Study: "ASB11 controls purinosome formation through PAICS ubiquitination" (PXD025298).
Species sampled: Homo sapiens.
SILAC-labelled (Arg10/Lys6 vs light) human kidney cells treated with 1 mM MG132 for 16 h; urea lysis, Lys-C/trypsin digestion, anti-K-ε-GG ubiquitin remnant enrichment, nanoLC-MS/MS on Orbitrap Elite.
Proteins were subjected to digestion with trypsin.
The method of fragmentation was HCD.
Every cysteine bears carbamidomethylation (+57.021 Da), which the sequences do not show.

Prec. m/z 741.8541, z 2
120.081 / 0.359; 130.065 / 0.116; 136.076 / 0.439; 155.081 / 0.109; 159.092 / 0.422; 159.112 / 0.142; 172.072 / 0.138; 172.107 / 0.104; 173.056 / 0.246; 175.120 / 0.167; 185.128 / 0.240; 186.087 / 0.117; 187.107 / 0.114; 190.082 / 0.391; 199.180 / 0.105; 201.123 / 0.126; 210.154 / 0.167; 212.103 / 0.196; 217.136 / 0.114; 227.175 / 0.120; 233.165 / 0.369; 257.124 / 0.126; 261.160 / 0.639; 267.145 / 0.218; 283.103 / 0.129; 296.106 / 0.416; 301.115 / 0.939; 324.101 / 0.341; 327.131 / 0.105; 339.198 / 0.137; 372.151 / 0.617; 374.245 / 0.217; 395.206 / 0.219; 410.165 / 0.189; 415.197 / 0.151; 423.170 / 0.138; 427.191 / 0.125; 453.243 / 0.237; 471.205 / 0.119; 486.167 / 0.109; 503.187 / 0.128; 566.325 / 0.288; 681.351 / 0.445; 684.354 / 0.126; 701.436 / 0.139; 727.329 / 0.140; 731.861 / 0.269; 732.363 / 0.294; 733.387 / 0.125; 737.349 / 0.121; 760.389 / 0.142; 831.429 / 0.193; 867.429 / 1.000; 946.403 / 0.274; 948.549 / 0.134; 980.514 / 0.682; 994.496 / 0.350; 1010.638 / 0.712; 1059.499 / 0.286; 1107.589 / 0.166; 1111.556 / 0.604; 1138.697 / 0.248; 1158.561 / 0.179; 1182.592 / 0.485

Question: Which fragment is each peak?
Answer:
- y2 +GK[Label:13C(6)], 210.154
- y3 +E, 339.198
- y4 +N, 453.243
- y5 +L, 566.325
- y6 +D, 681.351
- y7 +W, 867.429
- y8 +L, 980.514
- y9 +M, 1111.556
- y10 +A, 1182.592
- b2 +DG, 173.056
- b3 +Q, 301.115
- b4 +A, 372.151
- b5 +M, 503.187
- b3-H2O, 283.103
- b5-NH3, 486.167
- internal GQA, 257.124
- internal LWD, 415.197
- immonium W, 159.092

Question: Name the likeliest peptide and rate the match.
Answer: DGQAMLWDLNEGK[Label:13C(6)]
Estimated probability: 99%

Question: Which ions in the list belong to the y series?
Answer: y2, y3, y4, y5, y6, y7, y8, y9 and y10.

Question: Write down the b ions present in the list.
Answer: b2, b3, b4 and b5.